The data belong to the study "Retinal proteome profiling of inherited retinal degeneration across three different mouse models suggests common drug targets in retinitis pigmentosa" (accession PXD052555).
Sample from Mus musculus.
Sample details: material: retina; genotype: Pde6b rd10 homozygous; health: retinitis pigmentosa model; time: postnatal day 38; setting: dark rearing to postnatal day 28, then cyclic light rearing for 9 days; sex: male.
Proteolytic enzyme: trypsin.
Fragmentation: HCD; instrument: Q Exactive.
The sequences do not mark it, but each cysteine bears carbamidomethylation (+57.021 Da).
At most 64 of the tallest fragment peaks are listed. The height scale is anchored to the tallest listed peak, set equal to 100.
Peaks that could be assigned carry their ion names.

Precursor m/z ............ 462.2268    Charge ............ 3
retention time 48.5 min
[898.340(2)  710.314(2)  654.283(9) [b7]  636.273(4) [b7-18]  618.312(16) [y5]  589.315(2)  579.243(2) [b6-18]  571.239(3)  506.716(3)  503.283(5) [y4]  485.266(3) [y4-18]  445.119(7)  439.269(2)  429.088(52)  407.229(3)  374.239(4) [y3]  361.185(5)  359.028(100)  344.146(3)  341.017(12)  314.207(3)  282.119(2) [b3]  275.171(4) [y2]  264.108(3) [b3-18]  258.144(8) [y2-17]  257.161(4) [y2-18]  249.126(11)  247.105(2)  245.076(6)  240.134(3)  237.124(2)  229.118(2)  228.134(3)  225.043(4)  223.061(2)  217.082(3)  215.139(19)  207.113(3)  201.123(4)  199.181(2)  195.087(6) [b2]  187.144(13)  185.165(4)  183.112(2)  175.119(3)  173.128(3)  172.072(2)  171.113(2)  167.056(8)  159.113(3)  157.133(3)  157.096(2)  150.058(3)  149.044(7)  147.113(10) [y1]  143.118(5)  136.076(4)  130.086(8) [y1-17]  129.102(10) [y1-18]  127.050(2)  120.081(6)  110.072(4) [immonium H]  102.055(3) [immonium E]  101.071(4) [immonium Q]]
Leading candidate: GHSLSDGLDEVQK
How sure: very high
Chemical formula: C57H93N17O23
Theoretical neutral mass: 1383.6630 Da
Precursor error: -3.2 ppm
Bonds covered: 8 of 12
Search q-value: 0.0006
Protein match: Metaxin-2 (Mtx2, O88441)
Residues: 96-108
Species: Mus musculus
Order taken from the database: G1-H2, L4-G7